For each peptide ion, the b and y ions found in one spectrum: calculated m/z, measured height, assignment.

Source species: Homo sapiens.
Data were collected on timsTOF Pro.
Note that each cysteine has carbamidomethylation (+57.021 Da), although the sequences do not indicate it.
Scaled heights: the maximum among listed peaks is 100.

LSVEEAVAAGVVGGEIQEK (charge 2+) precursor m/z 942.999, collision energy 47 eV
558.277|100 = b5
703.362|100 = y6
1327.722|70 = y14
429.234|50 = b4
760.384|45 = y7
517.298|44 = y4
1086.579|41 = y11
404.214|37 = y3
870.457|29 = b9
728.383|15 = b7
629.314|12 = b6
859.452|12 = y8
1015.542|12 = y10
1157.616|12 = y12

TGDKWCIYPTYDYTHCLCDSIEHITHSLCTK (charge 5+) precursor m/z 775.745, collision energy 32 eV
951.412|100 = b15^2
748.308|46 = b6
861.392|45 = b7
850.890|35 = y14^2
408.191|34 = y3
713.361|34 = y12^2
588.278|26 = b5
431.200|26 = b7^2
480.253|25 = y8^2
613.303|24 = y10^2
1055.977|24 = y17^2
374.658|23 = b6^2
248.160|21 = y2
512.732|21 = b8^2
1024.456|21 = b8
608.307|20 = y5
770.875|20 = y13^2
745.366|19 = y6
402.198|18 = b4
423.711|17 = y7^2
846.414|15 = y7
987.448|15 = y16^2
1245.546|15 = y20^2
1188.032|11 = y19^2
521.275|10 = y4
548.782|9 = y9^2
1377.601|6 = y22^2
274.103|5 = b3
1225.599|5 = y10
959.498|5 = y8
1327.078|5 = y21^2

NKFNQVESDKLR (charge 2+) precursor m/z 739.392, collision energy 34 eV
731.383|100 = b6
243.145|54 = b2
531.325|52 = y4
416.298|47 = y3
504.257|43 = b4
618.357|39 = y5
747.400|33 = y6
1235.638|24 = y10
974.527|15 = y8
390.214|13 = b3
846.468|12 = y7
1088.569|12 = y9
632.315|11 = b5

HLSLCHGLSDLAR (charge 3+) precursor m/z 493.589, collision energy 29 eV
611.297|100 = b5
731.405|94 = y7
561.299|67 = y5
359.240|65 = y3
674.383|61 = y6
451.266|58 = b4
374.682|52 = b6^2
671.351|52 = y12^2
338.182|43 = b3
403.192|43 = b7^2
560.764|42 = b10^2
251.150|36 = b2
868.464|35 = y8
434.735|30 = y8^2
1028.494|28 = y9
614.809|27 = y11^2
474.267|19 = y4
459.734|18 = b8^2
514.751|14 = y9^2

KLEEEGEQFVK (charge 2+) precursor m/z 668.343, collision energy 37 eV
246.181|100 = y2
707.372|98 = y6
815.378|79 = b7
242.186|77 = b2
836.415|77 = y7
965.457|66 = y8
1094.500|63 = y9
393.250|55 = y3
371.229|53 = b3
943.437|53 = b8
1207.584|44 = y10
629.314|42 = b5
686.336|39 = b6
521.308|38 = y4
500.271|34 = b4
1090.505|32 = b9
1189.573|30 = b10
650.351|7 = y5

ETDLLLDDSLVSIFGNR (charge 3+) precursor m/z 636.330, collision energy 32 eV
693.368|100 = y6
493.252|93 = y4
346.124|48 = b3
606.336|44 = y5
346.183|38 = y3
792.436|38 = y7
459.209|33 = b4
347.188|30 = y6^2
685.377|28 = b6
572.293|27 = b5
1107.579|23 = y10
1115.547|18 = b10
992.552|16 = y9
800.404|15 = b7
668.349|11 = y12^2
289.162|11 = y2
905.520|5 = y8
554.293|5 = y10^2
915.431|5 = b8
1002.463|5 = b9
1414.731|4 = b13

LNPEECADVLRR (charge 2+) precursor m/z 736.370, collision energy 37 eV
444.304|100 = y3
325.187|96 = b3
1018.510|65 = y8
889.467|59 = y7
1244.605|53 = y10
729.437|45 = y6
543.373|27 = y4

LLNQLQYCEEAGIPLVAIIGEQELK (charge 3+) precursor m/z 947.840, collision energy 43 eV
655.390|100 = y12^2
227.175|77 = b2
703.362|70 = y6
710.420|69 = b6
341.218|57 = b3
1309.773|57 = y12
929.530|52 = y8
1291.599|50 = b10
1000.567|49 = y9
873.483|46 = b7
582.361|44 = b5
816.446|44 = y7
646.341|43 = y5
517.298|34 = y4
1162.556|33 = b9
1419.657|30 = b12
1212.720|25 = y11
469.277|23 = b4
1033.514|11 = b8
1099.636|11 = y10

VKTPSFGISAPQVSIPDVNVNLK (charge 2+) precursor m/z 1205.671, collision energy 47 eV
329.218|100 = b3
513.303|66 = b5
830.477|66 = b8
686.420|64 = y6
898.499|39 = y8
587.351|38 = y5
988.546|19 = b10
1197.684|17 = y11
1422.795|16 = y13

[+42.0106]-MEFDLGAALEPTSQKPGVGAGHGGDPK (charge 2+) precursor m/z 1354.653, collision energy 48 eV
565.196|100 = b4
735.302|68 = b6
1048.517|35 = y12
667.316|34 = y7
473.235|17 = y5
877.376|17 = b8
738.353|15 = y8

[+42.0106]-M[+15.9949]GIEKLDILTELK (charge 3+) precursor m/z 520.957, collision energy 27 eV
617.296|100 = b5
730.380|93 = b6
490.287|91 = y4
479.749|64 = b8^2
389.239|62 = y3
365.694|56 = b6^2
601.356|55 = y10^2
309.152|54 = b5^2
302.189|50 = y5^2
360.159|48 = b3
958.491|48 = b8
831.482|44 = y7
603.371|28 = y5